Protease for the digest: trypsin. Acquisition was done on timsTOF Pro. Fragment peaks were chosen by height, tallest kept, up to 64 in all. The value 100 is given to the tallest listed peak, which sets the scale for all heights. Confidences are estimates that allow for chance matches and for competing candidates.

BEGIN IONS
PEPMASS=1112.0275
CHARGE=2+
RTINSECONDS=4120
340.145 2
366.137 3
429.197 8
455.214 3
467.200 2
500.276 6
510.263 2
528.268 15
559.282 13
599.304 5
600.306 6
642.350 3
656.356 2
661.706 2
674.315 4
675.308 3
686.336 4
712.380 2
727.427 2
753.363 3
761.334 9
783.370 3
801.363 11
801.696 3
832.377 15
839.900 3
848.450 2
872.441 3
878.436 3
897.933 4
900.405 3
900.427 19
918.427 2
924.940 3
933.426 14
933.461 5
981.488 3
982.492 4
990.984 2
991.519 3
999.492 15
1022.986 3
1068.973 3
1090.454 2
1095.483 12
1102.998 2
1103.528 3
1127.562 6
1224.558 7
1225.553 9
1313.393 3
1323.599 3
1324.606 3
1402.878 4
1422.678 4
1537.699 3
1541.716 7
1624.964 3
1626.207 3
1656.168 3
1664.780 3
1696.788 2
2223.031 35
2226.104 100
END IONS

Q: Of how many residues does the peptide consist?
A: 21 amino acid residues.

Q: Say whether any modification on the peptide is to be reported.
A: No reportable modification.

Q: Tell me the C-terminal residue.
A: Arginine, i.e. R.

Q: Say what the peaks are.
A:
| m/z | ion |
|---|---|
| 559.282 | y5 |
| 674.315 | y6 +D |
| 761.334 | y7 +S |
| 832.377 | y8 +A |
| 933.426 | y9 +T |
| 1224.558 | y11 +QY |
| 1323.599 | y12 +V |
| 1422.678 | y13 +V |
| 1537.699 | y14 +D |
| 897.933 | y17 2+ +VAS |
| 933.461 | y18 2+ +A |
| 429.197 | b4 |
| 528.268 | b5 +V |
| 599.304 | b6 +A |
| 686.336 | b7 +S |
| 801.363 | b8 +D |
| 900.427 | b9 +V |
| 999.492 | b10 +V |
| 1127.562 | b11 +Q |
| 1664.780 | b16 |
| 924.940 | y18-NH3 2+ |
| 340.145 | b3-H2O |
| 510.263 | b5-H2O |
| 981.488 | b10-H2O |
| 872.441 | a9 |
| 1102.998 | p-H2O 2+ |
| 1103.528 | p-NH3 2+ |
| 2223.031 | p |
| 1225.553 | y11 iso1 |
| 1324.606 | y12 iso1 |

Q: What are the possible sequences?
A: EDLAVASDVVQYTASDPDTAR
Estimated probability: 99%

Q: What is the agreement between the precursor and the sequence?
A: Using the theoretical m/z of 1112.0242, one obtains an error of +3.0 ppm.

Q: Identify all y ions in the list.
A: y5, y6, y7, y8, y9, y11, y12, y13, y14, y17 and y18.

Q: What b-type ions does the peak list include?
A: b4, b5, b6, b7, b8, b9, b10, b11 and b16.